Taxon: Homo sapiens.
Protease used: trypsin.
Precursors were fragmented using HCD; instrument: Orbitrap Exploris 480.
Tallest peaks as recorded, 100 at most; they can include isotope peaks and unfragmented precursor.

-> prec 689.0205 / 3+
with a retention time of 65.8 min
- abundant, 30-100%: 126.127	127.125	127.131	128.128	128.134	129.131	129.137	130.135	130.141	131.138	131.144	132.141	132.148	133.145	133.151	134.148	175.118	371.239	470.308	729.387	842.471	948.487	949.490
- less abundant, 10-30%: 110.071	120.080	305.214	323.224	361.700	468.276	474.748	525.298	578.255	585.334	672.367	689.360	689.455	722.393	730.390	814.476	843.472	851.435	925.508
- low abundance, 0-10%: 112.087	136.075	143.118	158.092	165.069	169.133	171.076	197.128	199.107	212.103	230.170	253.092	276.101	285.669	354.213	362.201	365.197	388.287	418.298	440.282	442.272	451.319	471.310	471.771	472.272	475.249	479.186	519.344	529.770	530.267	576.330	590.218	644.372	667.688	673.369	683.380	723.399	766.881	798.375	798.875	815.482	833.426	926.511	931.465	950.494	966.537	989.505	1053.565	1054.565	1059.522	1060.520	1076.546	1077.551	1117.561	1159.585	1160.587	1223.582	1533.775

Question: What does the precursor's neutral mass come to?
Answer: Take the m/z, subtract 1.00728, multiply what remains by 3, and you get 2064.040 Da.

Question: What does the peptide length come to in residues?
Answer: 15 residues in total.

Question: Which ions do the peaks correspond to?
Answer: 175.118 [y1], 371.239 [y3], 470.308 [y4], 585.334 [y5], 722.393 [y6], 361.700 [y6(2+)], 851.435 [y7], 948.487 [y8], 474.748 [y8(2+)], 1076.546 [y9], 1223.582 [y10], 468.276 [b1], 525.298 [b2], 672.367 [b3], 729.387 [b4], 842.471 [b5], 989.505 [b6], 1117.561 [b7], 798.375 [b11(2+)], 158.092 [y1-NH3], 354.213 [y3-NH3], 833.426 [y7-H2O], 931.465 [y8-NH3], 1059.522 [y9-NH3], 529.770 [y9-H2O(2+)], 530.267 [y9-NH3(2+)], 1159.585 [y10-CH4SO], 1533.775 [y14-CH4SO], 925.508 [b6-CH4SO], 1053.565 [b7-CH4SO], 440.282 [a1], 644.372 [a3], 814.476 [a5], 667.688 [precursor-CH4SO(3+)], 169.133 [int VP-CO], 197.128 [int VP], 253.092 [int HD], 276.101 [int M[Oxidation]Q], 479.186 [int PEHD], 578.255 [int PEHDV], 110.071 [imm(H)], 112.087 [imm(R-NH3)], 120.080 [imm(F)], 136.075 [imm(Y)], 305.214 [tag ion], 126.127 [tag reporter], 127.125 [tag reporter], 127.131 [tag reporter], 128.128 [tag reporter], 128.134 [tag reporter], 129.131 [tag reporter], 129.137 [tag reporter], 130.135 [tag reporter], 130.141 [tag reporter], 131.138 [tag reporter], 131.144 [tag reporter], 132.141 [tag reporter], 132.148 [tag reporter], 133.145 [tag reporter], 133.151 [tag reporter], 134.148 [tag reporter], 362.201 [y6(2+) M+1], 471.310 [y4 M+1], 475.249 [y8(2+) M+1], 673.369 [b3 M+1], 723.399 [y6 M+1], 730.390 [b4 M+1], 798.875 [b11(2+) M+1], 815.482 [a5 M+1], 843.472 [b5 M+1], 926.511 [b6-CH4SO M+1], 949.490 [y8 M+1], 950.494 [y8 M+2], 1054.565 [b7-CH4SO M+1], 1060.520 [y9-NH3 M+1], 1077.551 [y9 M+1], 1160.587 [y10-CH4SO M+1]

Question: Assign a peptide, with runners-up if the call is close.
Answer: [TMTpro]-YGFGLM[Oxidation]QPEHDVPVR
Certainty: firm, 99%

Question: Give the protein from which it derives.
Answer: Prostacyclin synthase (PTGIS, Q16647), residues 481 to 495.